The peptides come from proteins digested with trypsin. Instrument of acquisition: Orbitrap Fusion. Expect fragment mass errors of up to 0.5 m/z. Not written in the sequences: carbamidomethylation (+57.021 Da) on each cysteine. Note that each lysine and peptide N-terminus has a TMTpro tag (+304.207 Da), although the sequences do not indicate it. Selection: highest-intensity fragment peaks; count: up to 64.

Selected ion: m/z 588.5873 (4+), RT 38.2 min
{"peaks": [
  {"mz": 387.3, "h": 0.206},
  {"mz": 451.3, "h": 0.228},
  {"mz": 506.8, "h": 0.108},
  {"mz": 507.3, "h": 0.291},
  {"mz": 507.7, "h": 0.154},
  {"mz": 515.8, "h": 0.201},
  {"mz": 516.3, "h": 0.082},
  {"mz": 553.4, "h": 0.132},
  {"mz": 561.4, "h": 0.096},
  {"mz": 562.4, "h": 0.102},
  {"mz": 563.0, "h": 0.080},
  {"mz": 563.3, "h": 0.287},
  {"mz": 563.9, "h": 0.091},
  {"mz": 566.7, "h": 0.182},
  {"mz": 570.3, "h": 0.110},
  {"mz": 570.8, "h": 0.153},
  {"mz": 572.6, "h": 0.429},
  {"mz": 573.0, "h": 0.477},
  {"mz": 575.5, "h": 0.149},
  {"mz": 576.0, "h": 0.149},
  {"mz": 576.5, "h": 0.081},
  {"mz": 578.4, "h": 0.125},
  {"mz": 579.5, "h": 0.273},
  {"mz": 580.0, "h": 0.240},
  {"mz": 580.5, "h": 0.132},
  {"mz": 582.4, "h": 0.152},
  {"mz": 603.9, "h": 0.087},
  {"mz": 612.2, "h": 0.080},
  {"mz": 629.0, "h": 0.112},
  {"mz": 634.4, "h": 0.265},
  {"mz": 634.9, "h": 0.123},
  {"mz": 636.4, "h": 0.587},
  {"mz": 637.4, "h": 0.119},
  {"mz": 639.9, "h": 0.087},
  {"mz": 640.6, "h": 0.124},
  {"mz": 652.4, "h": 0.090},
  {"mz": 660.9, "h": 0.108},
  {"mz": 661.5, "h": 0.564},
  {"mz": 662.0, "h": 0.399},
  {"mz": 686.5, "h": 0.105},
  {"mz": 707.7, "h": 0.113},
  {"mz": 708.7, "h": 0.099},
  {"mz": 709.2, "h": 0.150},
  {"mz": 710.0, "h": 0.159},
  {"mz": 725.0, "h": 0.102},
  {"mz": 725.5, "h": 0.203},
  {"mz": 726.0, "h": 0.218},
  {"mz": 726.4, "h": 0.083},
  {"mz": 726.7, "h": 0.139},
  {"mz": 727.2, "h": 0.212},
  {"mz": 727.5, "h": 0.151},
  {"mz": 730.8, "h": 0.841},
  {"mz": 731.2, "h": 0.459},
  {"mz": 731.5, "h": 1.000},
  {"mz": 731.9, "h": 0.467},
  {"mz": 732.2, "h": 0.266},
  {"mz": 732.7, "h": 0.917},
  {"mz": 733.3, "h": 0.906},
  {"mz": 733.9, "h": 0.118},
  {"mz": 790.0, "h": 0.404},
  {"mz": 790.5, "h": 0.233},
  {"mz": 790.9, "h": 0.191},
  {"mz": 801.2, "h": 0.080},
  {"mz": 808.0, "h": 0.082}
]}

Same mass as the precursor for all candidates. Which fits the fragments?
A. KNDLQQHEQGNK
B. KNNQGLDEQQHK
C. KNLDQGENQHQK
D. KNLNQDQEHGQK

D, which is KNLNQDQEHGQK.

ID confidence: 99%
Labelled peaks: [(451.3, "y1"), (636.4, "y3"), (515.8, "y6²⁺"), (808.0, "y11²⁺"), (661.5, "b6²⁺"), (725.5, "b7²⁺"), (790.0, "b8²⁺"), (573.0, "b9³⁺ or y7²⁺")]